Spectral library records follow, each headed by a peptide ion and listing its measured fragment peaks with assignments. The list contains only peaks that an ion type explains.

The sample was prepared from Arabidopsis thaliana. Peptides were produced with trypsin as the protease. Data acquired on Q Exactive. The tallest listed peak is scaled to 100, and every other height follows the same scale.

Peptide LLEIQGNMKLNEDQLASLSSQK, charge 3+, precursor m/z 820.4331
356.222:50 "b3",362.205:15 "y3",449.235:23 "y4"
469.307:8 "b4",562.324:12 "y5",649.358:38 "y6"
720.393:58 "y7",780.922:13 "y14^2+",833.474:37 "y8"
846.446:8 "y15^2+",903.460:8 "y16^2+",931.974:64 "y17^2+"
944.503:11 "y9-NH3",961.535:22 "y9",987.488:97 "y18-NH3^2+"
995.996:43 "y18^2+",1040.536:7 "b19-H2O^2+",1044.041:9 "y19-NH3^2+"
1052.542:68 "y19^2+",1076.558:26 "y10",1108.540:37 "y20-NH3^2+"
1117.062:100 "y20^2+",1205.603:13 "y11",1302.605:10 "y12-NH3"
1319.656:61 "y12",1432.742:51 "y13",1560.827:25 "y14"
Confidence: 99%

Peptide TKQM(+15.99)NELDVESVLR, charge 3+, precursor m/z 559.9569
474.310:58 "y4",488.724:6 "b8^2+",505.251:5 "b4"
585.339:8 "y5-H2O",603.354:74 "y5",619.290:5 "b5"
702.423:48 "y6",731.319:5 "b6-NH3",748.327:22 "b6"
799.431:9 "y7-H2O",817.443:100 "y7",912.445:11 "b8-CH4SO"
930.533:12 "y8",976.446:41 "b8"
Confidence: 99%

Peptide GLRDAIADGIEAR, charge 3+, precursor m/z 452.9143
375.198:100 "y3",442.248:13 "b4",485.285:26 "a5"
488.285:23 "y4",513.281:90 "b5",545.305:94 "y5"
598.373:42 "a6",626.368:81 "b6",642.321:13 "y6-H2O"
660.335:89 "y6",669.409:10 "a7",697.402:31 "b7"
713.360:23 "y7-H2O",731.374:61 "y7",812.438:26 "b8"
869.452:41 "b9"
Confidence: 99%

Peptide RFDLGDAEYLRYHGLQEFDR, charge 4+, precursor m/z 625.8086
419.207:29 "b3",437.214:14 "y3",532.293:16 "b4"
565.277:76 "b14^3+",566.258:30 "y4",589.312:16 "b5"
599.639:27 "y14^3+",602.978:15 "b15^3+",621.309:43 "parent-H2O^4+"
645.655:15 "b16^3+",660.837:12 "y10^2+",668.836:25 "b11^2+"
677.297:23 "y5-NH3",694.316:69 "y5",704.342:100 "b6"
717.375:39 "y11^2+",750.369:36 "b12^2+",775.372:35 "b7"
790.391:21 "y12-NH3^2+",798.904:75 "y12^2+",807.403:7 "y6"
818.897:47 "b13^2+",847.410:61 "b14^2+",854.419:18 "y13-H2O^2+"
863.418:48 "y13^2+",898.946:21 "y14^2+",903.955:20 "b15^2+"
904.427:44 "b8",956.456:11 "y15^2+",984.968:15 "y16^2+"
Confidence: 99%